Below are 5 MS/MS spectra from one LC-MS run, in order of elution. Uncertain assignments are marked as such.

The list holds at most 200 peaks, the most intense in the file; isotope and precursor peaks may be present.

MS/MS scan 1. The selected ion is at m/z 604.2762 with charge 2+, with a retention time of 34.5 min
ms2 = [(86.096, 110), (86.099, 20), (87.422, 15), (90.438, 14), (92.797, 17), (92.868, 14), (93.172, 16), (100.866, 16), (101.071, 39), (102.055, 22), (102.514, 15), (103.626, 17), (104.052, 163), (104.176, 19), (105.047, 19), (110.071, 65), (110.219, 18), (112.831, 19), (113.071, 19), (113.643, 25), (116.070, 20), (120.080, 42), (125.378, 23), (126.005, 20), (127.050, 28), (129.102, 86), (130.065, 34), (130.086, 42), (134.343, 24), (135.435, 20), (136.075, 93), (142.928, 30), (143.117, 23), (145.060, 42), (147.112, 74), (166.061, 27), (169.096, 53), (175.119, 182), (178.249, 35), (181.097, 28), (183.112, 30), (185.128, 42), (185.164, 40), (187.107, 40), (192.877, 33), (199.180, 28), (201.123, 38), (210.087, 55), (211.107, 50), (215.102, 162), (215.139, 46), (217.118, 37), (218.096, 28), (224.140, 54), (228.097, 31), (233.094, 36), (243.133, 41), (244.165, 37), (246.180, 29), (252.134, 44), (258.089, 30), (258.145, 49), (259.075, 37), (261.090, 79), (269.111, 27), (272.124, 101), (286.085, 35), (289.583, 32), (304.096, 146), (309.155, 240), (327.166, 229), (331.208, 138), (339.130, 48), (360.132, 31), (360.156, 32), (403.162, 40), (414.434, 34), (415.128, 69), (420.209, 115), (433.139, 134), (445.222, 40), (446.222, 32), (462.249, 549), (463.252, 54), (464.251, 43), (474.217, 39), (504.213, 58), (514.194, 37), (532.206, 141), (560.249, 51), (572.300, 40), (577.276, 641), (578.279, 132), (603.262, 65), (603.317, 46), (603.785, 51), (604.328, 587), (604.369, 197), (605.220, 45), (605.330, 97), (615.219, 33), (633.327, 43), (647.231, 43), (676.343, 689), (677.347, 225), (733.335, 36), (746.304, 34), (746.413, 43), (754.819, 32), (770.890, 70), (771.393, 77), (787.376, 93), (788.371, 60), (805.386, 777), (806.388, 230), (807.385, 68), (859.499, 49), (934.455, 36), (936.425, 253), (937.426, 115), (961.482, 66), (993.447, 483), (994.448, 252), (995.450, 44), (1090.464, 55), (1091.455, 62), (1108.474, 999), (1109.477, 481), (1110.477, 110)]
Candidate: VN(+0.98)GMEVDMGVR, probability 0.99
Calculated monoisotopic mass: 1206.5373 Da | Share of listed intensity explained: 63% | Bond coverage: 9 of 10
Fragment matches: 175.12 is y1+, 331.21 is y3+, 462.25 is y4+, 577.28 is y5+, 676.34 is y6+, 805.39 is y7+, 936.43 is y8+, 993.45 is y9+, 1108.47 is y10+, 215.10 is b2+, 272.12 is b3+, 403.16 is b4+, 532.21 is b5+, 746.30 is b7+, 445.22 is y4-NH3+, 560.25 is y5-NH3+, 787.38 is y7-H2O+, 1090.46 is y10-H2O+, 1091.46 is y10-NH3+, 514.19 is b5-H2O+, 187.11 is a2+, 504.21 is a5+, 233.09 is internal ME-CO, 261.09 is internal ME, 304.10 is internal N(+0.98)GM, 360.16 is internal MEV, 433.14 is internal N(+0.98)GME, 102.06 is imm(E), 104.05 is imm(M), 463.25 is y4+ isotope, 578.28 is y5+ isotope, 677.35 is y6+ isotope, 806.39 is y7+ isotope, 807.39 is y7+ 2nd isotope, 937.43 is y8+ isotope, 994.45 is y9+ isotope, 995.45 is y9+ 2nd isotope, 1109.48 is y10+ isotope, 1110.48 is y10+ 2nd isotope

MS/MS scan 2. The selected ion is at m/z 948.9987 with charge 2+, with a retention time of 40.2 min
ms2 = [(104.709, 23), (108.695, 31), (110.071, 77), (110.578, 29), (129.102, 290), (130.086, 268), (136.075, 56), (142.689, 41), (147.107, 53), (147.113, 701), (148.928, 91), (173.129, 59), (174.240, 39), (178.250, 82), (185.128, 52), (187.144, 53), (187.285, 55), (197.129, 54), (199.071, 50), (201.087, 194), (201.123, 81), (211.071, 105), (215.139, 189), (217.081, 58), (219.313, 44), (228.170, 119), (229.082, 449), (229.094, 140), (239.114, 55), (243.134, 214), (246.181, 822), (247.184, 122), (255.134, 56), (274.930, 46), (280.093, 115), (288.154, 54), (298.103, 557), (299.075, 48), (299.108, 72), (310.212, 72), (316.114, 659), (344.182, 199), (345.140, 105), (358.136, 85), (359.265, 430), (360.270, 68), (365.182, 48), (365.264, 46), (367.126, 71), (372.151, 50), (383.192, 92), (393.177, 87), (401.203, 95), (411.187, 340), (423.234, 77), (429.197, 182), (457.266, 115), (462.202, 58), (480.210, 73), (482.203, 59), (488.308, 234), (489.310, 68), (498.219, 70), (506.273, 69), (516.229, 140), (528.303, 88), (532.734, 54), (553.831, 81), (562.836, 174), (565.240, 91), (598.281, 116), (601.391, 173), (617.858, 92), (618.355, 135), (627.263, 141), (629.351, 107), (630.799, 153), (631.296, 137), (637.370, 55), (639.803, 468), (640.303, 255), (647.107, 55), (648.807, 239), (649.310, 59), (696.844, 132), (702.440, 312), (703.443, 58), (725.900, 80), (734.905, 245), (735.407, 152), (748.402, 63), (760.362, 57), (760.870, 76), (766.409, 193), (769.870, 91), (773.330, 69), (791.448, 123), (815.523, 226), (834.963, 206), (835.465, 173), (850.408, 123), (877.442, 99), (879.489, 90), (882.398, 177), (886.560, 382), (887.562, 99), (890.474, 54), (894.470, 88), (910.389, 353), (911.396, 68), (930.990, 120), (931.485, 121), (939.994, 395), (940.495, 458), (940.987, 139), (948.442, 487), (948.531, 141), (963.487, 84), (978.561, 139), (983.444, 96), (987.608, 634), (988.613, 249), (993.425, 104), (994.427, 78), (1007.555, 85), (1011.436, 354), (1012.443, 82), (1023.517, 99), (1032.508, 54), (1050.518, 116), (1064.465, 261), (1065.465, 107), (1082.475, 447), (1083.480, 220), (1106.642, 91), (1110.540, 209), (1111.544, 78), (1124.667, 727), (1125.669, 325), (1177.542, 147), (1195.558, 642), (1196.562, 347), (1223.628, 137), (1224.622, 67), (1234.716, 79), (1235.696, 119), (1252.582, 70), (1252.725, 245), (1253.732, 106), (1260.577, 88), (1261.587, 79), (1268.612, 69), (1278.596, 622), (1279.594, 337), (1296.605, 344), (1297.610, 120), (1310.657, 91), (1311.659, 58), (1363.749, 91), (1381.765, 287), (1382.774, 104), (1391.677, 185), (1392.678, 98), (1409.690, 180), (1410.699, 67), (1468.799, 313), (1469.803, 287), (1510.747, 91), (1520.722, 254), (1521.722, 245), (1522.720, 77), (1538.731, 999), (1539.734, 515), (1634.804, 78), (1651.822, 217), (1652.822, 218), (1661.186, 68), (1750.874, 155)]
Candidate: (+42.01)-GESLSEQHTALTLEIVK, probability 0.35
Fragment matches: 147.11 is y1+, 246.18 is y2+, 359.27 is y3+, 488.31 is y4+, 601.39 is y5+, 702.44 is y6+, 815.52 is y7+, 886.56 is y8+, 987.61 is y9+, 1124.67 is y10+, 562.84 is y10++, 1252.73 is y11+, 1381.77 is y12+, 1468.80 is y13+, 734.91 is y13++, 791.45 is y14++, 834.96 is y15++, 229.08 is b2+, 316.11 is b3+, 429.20 is b4+, 516.23 is b5+, 773.33 is b7+, 910.39 is b8+, 1011.44 is b9+, 1082.48 is b10+, 1195.56 is b11+, 598.28 is b11++, 1296.61 is b12+, 648.81 is b12++, 1409.69 is b13+, 1538.73 is b14+, 769.87 is b14++, 1651.82 is b15+, 1750.87 is b16+, 129.10 is y1-H2O+, 130.09 is y1-NH3+, 228.17 is y2-H2O+, 553.83 is y10-H2O++, 1234.72 is y11-H2O+, 1235.70 is y11-NH3+, 617.86 is y11-H2O++, 618.36 is y11-NH3++, 1363.75 is y12-H2O+, 725.90 is y13-H2O++, 890.47 is y16-H2O++, 211.07 is b2-H2O+, 298.10 is b3-H2O+, 411.19 is b4-H2O+, 498.22 is b5-H2O+, 627.26 is b6-H2O+, 993.43 is b9-H2O+, 1064.47 is b10-H2O+, 532.73 is b10-H2O++, 1177.54 is b11-H2O+, 1278.60 is b12-H2O+, 639.80 is b12-H2O++, 1391.68 is b13-H2O+, 1520.72 is b14-H2O+, 760.87 is b14-H2O++, 1634.80 is b15-NH3+, 201.09 is a2+, 401.20 is a4+, 882.40 is a8+, 983.44 is a9+, 1268.61 is a12+, 1510.75 is a14+, 939.99 is precursor-H2O++, 173.13 is internal SL-CO, 185.13 is internal AL, 187.14 is internal LT-CO, 197.13 is internal LT-H2O, 199.07 is internal ES-H2O, 201.12 is internal SL, 215.14 is internal LT, 217.08 is internal ES, 239.11 is internal HT, 243.13 is internal LE, 288.15 is internal SLS, 344.18 is internal TLE, 345.14 is internal SEQ, 423.23 is internal HTAL, 457.27 is internal LTLE, 482.20 is internal SEQH, 110.07 is imm(H), 247.18 is y2+ isotope, 299.11 is b3-H2O+ isotope, 360.27 is y3+ isotope, 489.31 is y4+ isotope, 640.30 is b12-H2O++ isotope, 649.31 is b12++ isotope, 703.44 is y6+ isotope, 735.41 is y13++ isotope, 835.47 is y15++ isotope, 887.56 is y8+ isotope, 911.40 is b8+ isotope, 940.50 is precursor-H2O++ isotope, 988.61 is y9+ isotope, 994.43 is b9-H2O+ isotope, 1012.44 is b9+ isotope, 1065.47 is b10-H2O+ isotope, 1083.48 is b10+ isotope, 1125.67 is y10+ isotope, 1196.56 is b11+ isotope, 1253.73 is y11+ isotope, 1279.59 is b12-H2O+ isotope, 1297.61 is b12+ isotope, 1382.77 is y12+ isotope, 1392.68 is b13-H2O+ isotope, 1410.70 is b13+ isotope, 1469.80 is y13+ isotope, 1521.72 is b14-H2O+ isotope, 1522.72 is b14-H2O+ 2nd isotope, 1539.73 is b14+ isotope, 1652.82 is b15+ isotope

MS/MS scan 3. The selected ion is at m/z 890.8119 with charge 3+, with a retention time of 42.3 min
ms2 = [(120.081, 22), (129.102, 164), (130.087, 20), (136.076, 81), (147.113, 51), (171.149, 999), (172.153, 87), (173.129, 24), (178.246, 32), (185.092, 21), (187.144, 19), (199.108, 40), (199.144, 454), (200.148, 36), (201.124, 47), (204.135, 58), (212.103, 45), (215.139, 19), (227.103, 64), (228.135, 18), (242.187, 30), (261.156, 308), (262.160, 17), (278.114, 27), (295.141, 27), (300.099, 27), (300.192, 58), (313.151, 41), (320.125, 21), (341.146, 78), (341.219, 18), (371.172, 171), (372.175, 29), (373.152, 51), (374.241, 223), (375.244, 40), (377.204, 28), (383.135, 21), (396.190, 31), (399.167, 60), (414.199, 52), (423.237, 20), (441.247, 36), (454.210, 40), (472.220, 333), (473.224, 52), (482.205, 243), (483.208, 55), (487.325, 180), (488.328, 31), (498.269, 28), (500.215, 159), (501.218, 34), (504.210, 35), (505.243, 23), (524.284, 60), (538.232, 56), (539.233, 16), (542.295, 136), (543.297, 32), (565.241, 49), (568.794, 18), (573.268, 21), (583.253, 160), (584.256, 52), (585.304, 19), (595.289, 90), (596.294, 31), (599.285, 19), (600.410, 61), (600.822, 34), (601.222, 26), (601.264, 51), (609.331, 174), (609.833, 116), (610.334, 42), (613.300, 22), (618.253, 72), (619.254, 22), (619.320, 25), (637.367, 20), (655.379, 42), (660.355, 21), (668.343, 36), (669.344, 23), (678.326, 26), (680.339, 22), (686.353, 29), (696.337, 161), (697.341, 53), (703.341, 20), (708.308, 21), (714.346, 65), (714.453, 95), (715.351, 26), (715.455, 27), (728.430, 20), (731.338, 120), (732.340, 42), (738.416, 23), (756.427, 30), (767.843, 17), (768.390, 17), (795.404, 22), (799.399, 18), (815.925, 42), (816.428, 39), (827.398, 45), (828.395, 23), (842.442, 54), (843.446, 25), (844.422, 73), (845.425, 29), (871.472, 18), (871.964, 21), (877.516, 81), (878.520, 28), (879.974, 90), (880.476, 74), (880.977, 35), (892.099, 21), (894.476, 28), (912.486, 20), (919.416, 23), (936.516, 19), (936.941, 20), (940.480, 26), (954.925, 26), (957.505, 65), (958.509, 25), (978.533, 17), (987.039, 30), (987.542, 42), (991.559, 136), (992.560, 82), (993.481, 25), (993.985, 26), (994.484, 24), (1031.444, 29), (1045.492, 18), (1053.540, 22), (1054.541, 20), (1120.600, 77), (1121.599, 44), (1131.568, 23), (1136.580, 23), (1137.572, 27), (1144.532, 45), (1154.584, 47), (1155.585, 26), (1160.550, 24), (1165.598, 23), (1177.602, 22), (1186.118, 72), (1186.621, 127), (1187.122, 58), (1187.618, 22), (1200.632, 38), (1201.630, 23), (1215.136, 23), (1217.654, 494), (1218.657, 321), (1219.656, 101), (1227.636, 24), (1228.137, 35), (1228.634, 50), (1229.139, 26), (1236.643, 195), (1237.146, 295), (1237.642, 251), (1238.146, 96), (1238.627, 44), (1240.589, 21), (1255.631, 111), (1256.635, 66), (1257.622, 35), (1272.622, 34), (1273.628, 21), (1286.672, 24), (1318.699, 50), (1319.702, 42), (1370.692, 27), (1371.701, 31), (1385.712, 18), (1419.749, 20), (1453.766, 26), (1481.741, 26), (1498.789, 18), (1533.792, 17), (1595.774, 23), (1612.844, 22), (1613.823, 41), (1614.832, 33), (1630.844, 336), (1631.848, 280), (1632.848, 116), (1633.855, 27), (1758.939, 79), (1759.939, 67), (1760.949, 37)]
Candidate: VVTDWVTIK(+58.01)PNAAPENYNILIGGK, probability 0.60
Fragment matches: 147.11 is y1+, 204.14 is y2+, 261.16 is y3+, 374.24 is y4+, 487.33 is y5+, 600.41 is y6+, 714.45 is y7+, 877.52 is y8+, 991.56 is y9+, 1120.60 is y10+, 1217.65 is y11+, 609.33 is y11++, 1186.12 is y21++, 1236.64 is y22++, 199.14 is b2+, 300.19 is b3+, 1453.77 is b13+, 129.10 is y1-H2O+, 130.09 is y1-NH3+, 1200.63 is y11-NH3+, 600.82 is y11-NH3++, 1177.60 is y21-NH3++, 1227.64 is y22-H2O++, 542.30 is b9-NH3++, 1533.79 is b14-NH3+, 171.15 is a2+, 173.13 is internal VT-CO, 187.14 is internal TI-CO, 199.11 is internal PE-CO, 201.12 is internal VT, 212.10 is internal PN, 215.14 is internal TI, 227.10 is internal PE, 228.14 is internal NI, 278.11 is internal NY, 341.15 is internal PEN, 341.22 is internal NIL, 504.21 is internal PENY, 505.24 is internal NYNI, 618.25 is internal PENYN, 731.34 is internal PENYNI, 136.08 is imm(Y), 172.15 is a2+ isotope, 200.15 is b2+ isotope, 262.16 is y3+ isotope, 375.24 is y4+ isotope, 488.33 is y5+ isotope, 609.83 is y11++ isotope, 610.33 is y11++ 2nd isotope, 619.25 is internal PENYN isotope, 715.46 is y7+ isotope, 732.34 is internal PENYNI isotope, 878.52 is y8+ isotope, 992.56 is y9+ isotope, 1121.60 is y10+ isotope, 1186.62 is y21++ isotope, 1187.12 is y21++ 2nd isotope, 1187.62 is y21++ 3rd isotope, 1201.63 is y11-NH3+ isotope, 1218.66 is y11+ isotope, 1219.66 is y11+ 2nd isotope, 1228.14 is y22-H2O++ isotope, 1228.63 is y22-H2O++ 2nd isotope, 1229.14 is y22-H2O++ 3rd isotope, 1237.15 is y22++ isotope, 1237.64 is y22++ 2nd isotope, 1238.15 is y22++ 3rd isotope

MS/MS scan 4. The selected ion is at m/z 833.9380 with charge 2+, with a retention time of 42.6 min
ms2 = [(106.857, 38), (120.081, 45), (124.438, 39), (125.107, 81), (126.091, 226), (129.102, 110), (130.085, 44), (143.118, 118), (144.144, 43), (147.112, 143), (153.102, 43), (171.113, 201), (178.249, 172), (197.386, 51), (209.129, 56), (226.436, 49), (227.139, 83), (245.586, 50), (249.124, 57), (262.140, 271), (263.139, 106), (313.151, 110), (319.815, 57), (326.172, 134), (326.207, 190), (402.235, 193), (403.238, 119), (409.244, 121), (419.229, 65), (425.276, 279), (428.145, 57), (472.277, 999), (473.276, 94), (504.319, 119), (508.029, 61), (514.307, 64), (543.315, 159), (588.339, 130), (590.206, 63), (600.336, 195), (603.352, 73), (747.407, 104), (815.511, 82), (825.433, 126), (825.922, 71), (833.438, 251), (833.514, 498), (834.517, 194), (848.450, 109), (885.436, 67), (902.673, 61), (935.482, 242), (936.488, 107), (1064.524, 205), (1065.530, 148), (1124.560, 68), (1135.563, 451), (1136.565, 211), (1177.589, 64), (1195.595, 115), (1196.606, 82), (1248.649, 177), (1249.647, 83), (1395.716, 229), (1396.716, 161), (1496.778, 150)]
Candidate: (+42.01)-KTFLAESTFGAPLDK, probability 0.90
Calculated monoisotopic mass: 1665.8614 Da | Share of listed intensity explained: 60% | Bond coverage: 13 of 14
Fragment matches: 147.11 is y1+, 262.14 is y2+, 472.28 is y4+, 543.32 is y5+, 600.34 is y6+, 747.41 is y7+, 848.45 is y8+, 935.48 is y9+, 1064.52 is y10+, 1135.56 is y11+, 1248.65 is y12+, 1395.72 is y13+, 1496.78 is y14+, 171.11 is b1+, 419.23 is b3+, 603.35 is b5+, 1124.56 is b10+, 1195.60 is b11+, 129.10 is y1-H2O+, 130.09 is y1-NH3+, 514.31 is b4-H2O+, 1177.59 is b11-H2O+, 143.12 is a1+, 825.43 is precursor-NH3++, 249.12 is internal TF, 326.17 is internal PLD, 120.08 is imm(F), 473.28 is y4+ isotope, 936.49 is y9+ isotope, 1065.53 is y10+ isotope, 1136.57 is y11+ isotope, 1196.61 is b11+ isotope, 1249.65 is y12+ isotope, 1396.72 is y13+ isotope

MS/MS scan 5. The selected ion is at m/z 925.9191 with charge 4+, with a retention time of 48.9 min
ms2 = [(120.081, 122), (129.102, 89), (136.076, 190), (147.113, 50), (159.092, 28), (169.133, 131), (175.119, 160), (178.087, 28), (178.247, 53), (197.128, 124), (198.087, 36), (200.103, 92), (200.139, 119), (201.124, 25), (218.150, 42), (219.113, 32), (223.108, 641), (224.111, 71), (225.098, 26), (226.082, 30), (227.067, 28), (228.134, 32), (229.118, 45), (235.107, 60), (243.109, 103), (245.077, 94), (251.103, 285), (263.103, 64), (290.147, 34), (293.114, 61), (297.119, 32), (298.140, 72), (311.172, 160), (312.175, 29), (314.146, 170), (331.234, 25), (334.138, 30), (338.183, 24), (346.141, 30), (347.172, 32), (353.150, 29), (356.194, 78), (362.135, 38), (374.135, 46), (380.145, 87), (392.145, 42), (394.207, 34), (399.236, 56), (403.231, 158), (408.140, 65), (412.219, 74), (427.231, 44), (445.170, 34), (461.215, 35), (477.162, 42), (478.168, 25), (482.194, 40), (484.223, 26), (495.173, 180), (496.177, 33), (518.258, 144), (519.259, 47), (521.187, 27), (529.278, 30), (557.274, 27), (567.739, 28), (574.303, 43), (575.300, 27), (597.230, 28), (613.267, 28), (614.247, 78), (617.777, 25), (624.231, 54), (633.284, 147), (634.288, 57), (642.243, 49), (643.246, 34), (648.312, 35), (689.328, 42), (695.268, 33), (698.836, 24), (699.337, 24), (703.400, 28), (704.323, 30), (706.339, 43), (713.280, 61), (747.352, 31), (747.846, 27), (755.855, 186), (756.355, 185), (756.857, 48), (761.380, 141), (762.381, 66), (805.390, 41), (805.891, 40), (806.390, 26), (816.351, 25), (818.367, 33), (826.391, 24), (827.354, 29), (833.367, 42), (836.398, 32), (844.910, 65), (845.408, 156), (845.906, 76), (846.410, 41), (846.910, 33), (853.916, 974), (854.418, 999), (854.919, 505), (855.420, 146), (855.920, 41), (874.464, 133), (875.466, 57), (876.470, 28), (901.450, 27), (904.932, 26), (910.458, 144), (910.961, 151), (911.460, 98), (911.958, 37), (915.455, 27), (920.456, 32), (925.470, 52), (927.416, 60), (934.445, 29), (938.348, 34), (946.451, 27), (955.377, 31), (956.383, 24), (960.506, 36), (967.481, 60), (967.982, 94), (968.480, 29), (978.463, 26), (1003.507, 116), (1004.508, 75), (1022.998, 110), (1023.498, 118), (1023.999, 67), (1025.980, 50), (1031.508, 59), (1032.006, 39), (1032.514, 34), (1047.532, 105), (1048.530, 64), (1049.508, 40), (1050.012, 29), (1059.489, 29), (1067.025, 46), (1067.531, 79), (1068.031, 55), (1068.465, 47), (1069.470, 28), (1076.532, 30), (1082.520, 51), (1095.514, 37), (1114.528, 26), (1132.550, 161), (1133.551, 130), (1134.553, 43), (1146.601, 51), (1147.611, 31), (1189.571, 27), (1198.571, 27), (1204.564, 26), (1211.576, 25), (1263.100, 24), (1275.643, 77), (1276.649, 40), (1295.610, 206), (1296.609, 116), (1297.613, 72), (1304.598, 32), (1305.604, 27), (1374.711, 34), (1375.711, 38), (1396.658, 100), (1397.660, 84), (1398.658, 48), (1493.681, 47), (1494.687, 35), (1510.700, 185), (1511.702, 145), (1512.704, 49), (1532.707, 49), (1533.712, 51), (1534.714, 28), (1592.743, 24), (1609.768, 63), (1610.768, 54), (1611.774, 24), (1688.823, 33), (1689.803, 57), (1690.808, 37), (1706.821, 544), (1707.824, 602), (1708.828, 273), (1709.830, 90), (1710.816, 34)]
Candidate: VPAEWEDYKDMFAYFDNGM(+15.99)VEVSEQKEDIAK with an M+1 precursor, probability 0.55; else VPAEWEDYKDM(+15.99)FAYFDNGMVEVSEQKEDIAK with an M+1 precursor, probability 0.20; else VPAEW(+15.99)EDYKDMFAYFDNGMVEVSEQKEDIAK with an M+1 precursor, probability 0.10
Fragment matches (top candidate): 147.11 is y1+, 218.15 is y2+, 331.23 is y3+, 703.40 is y6+, 960.51 is y8+, 1047.53 is y9+, 1146.60 is y10+, 1275.64 is y11+, 1374.71 is y12+, 761.38 is y13++, 1059.49 is y18++, 197.13 is b2+, 827.35 is b7+, 129.10 is y1-H2O+, 200.14 is y2-H2O+, 201.12 is y2-NH3+, 169.13 is a2+, 120.08 is imm(F), 136.08 is imm(Y), 159.09 is imm(W), 1048.53 is y9+ isotope, 1147.61 is y10+ isotope, 1276.65 is y11+ isotope, 1375.71 is y12+ isotope

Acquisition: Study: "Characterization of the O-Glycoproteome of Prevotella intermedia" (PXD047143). The sample comes from Prevotella intermedia ATCC 25611 = DSM 20706. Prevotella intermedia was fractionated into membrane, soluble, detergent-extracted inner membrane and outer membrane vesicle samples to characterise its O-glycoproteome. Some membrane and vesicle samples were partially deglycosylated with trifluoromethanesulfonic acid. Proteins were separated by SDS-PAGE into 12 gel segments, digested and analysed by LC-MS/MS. The sample: strain: ATCC 25611. Peptides were generated by digestion with trypsin. Measurements were performed with Orbitrap Fusion Lumos as the instrument.